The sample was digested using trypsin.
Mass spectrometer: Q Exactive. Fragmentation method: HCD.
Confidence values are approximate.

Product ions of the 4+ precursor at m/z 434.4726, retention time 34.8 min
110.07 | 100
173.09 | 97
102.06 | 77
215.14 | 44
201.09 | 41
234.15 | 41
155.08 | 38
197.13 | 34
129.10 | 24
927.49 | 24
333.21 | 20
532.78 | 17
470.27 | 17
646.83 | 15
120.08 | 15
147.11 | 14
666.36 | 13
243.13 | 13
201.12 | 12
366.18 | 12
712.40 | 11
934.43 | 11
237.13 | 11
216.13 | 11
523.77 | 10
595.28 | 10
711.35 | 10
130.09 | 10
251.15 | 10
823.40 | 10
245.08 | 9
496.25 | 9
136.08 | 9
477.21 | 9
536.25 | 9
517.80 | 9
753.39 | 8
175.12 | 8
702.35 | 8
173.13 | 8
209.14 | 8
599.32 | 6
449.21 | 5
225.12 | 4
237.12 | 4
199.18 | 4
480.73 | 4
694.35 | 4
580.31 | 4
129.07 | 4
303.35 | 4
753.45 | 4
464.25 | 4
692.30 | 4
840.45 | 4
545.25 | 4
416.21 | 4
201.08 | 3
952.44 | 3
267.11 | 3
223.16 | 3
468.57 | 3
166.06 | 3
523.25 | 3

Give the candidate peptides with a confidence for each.
  AELEDLHSQLEHVSK (99%)

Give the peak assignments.
y1 (147.11), y2 (234.15), y3 (333.21), y4 (470.27), y5 (599.32), y6 (712.40), y7 (840.45), y8 (927.49), y8++ (464.25), y9++ (532.78), y11++ (646.83), y12++ (711.35), b2 (201.09), y1-H2O (129.10), y1-NH3 (130.09), y2-H2O (216.13), y9-H2O++ (523.77), y10-H2O++ (580.31), y12-H2O++ (702.35), a2 (173.09), internal-HV-CO (209.14), internal-EL-CO (215.14), internal-LH-CO (223.16), internal-EL-H2O (225.12), internal-HV (237.13), internal-EL (243.13), internal-ED (245.08), internal-LH (251.15), internal-EH (267.11), internal-DLH (366.18), imm(E) (102.06), imm(H) (110.07)

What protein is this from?
Myosin heavy chain (BOX15_Mlig030327g1, A0A267EE99), residues 1223 to 1237 (other genes whose proteins hold it: 2).

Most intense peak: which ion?
What appears at m/z 110.07 is imm(H), namely the immonium ion of histidine.